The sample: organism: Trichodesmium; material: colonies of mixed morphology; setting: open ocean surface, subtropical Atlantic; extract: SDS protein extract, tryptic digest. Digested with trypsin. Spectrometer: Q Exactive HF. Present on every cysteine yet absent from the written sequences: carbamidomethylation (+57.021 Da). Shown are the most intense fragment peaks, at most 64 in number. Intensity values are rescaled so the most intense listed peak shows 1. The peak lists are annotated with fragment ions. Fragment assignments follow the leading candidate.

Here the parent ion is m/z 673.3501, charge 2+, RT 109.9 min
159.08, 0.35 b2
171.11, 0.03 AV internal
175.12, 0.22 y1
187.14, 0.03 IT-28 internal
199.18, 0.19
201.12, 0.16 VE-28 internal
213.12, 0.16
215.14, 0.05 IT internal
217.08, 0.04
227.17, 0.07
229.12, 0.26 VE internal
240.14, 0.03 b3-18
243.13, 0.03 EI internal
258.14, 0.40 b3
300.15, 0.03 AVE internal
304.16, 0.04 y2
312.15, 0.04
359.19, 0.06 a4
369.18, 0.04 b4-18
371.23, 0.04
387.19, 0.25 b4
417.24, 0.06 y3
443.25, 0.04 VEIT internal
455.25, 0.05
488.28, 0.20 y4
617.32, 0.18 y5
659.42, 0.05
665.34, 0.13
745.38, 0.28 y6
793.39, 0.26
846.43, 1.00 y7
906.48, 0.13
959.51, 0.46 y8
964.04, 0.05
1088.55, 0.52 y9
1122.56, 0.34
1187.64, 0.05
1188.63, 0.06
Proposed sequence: SAVEITQEALER (very strong)
Modified residues: none
Precursor error: -2.1 ppm
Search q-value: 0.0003
Order not shown by the fragments: S1-A2